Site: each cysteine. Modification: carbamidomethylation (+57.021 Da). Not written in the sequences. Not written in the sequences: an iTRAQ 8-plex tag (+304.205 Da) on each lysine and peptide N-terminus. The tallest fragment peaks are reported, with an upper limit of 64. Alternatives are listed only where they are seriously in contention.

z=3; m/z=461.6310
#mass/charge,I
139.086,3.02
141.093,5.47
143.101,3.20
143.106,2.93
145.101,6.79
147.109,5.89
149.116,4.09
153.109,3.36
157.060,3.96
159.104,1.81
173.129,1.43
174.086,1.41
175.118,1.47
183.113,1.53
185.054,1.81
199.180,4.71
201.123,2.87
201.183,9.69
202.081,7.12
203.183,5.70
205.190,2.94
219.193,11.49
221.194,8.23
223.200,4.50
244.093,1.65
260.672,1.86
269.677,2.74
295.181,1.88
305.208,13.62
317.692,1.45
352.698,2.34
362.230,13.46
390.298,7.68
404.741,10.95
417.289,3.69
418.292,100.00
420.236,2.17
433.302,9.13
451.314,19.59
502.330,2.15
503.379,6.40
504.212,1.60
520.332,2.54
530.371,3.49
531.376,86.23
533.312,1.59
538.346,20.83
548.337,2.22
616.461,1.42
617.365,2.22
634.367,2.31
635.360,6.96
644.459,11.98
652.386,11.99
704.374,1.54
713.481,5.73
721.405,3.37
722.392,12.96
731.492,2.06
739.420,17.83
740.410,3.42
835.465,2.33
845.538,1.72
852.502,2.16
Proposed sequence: IIISNSK 99%
Modifications: only the fixed ones; Formula: C48[13C]14H111N15[15N]2O17; Monoisotopic mass: 1381.8754 Da; Mass error: -3.1 ppm; Intensity explained: 71%; Backbone bonds with an ion: 6 of 6; Source protein: Uncharacterized protein (PHATRDRAFT_47667, B7G4H1)
Labelled peaks: [(418.292, "b1"), (531.376, "b2"), (538.346, "y2"), (451.314, "y1"), (739.420, "y4"), (305.208, "intact tag"), (722.392, "y4-NH3"), (652.386, "y3"), (644.459, "b3"), (433.302, "y1-H2O"), (390.298, "a1"), (202.081, "internal SN"), (635.360, "y3-NH3"), (503.379, "a2"), (713.481, "b4-H2O"), (721.405, "y4-H2O"), (201.123, "internal IS"), (269.677, "y2++"), (520.332, "y2-H2O"), (852.502, "y5"), (731.492, "b4"), (260.672, "y2-H2O++"), (845.538, "b5"), (183.113, "internal IS-H2O"), (317.692, "y3-H2O++"), (173.129, "internal IS-CO"), (616.461, "a3"), (174.086, "internal SN-CO")]

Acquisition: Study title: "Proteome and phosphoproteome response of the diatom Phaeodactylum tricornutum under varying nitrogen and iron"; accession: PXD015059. This one is from Phaeodactylum tricornutum. Recorded for this sample: material: cells. The digestion used trypsin. MS instrument: LTQ Orbitrap Velos.